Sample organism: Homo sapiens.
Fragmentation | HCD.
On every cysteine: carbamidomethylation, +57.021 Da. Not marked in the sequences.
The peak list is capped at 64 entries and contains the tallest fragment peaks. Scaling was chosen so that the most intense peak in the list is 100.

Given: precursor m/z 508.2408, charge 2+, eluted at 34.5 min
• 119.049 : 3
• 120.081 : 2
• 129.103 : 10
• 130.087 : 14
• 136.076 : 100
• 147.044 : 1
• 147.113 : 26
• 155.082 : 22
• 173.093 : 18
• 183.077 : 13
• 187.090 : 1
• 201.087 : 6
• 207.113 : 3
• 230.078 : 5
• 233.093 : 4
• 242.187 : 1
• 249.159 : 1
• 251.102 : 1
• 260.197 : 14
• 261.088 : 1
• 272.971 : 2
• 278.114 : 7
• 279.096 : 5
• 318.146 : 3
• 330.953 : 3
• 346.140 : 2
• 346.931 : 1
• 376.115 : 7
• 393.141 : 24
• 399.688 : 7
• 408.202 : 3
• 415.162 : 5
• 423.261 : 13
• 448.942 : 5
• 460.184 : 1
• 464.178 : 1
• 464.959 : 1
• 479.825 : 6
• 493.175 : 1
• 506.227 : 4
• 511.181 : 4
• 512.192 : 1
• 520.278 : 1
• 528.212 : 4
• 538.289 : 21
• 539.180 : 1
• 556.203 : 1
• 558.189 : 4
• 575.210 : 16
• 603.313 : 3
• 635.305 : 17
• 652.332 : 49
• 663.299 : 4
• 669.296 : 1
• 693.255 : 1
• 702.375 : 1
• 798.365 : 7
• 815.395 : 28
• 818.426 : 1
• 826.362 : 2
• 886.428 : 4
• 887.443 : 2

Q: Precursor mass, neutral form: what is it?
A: 1014.467 Da; that is (m/z − 1.00728) times 2.

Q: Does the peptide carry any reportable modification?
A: No reportable modification.

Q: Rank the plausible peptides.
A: EAYNDYLK
Confidence: firm, 99%

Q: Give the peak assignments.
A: {"immonium Y": 136.076, "y5": 652.332, "y6": 815.395, "y1": 147.113, "int YND": 393.141, "y4": 538.289, "a2": 173.093, "y5-17": 635.305, "b5-18": 575.210, "y1-17": 130.087, "y2": 260.197, "b2-18": 183.077, "y3": 423.261, "y1-18": 129.103, "int YN": 278.114, "y6-17(2+)": 399.688, "y6-17": 798.365, "b2": 201.087, "int ND": 230.078, "int DY": 279.096, "y7": 886.428, "int NDYL": 506.227, "y6(2+)": 408.202, "b3-18": 346.140, "int DY-28": 251.102, "y2-18": 242.187, "y4-18": 520.278, "b4-18": 460.184, "int AYND": 464.178, "int YNDY": 556.203}

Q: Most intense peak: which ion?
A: Peak m/z 136.076 -> immonium Y: the immonium ion of tyrosine.

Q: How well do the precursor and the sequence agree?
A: Taking 508.2402 as the calculated m/z, the error equals +1.2 ppm.

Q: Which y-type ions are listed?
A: y1, y2, y3, y4, y5, y6 and y7.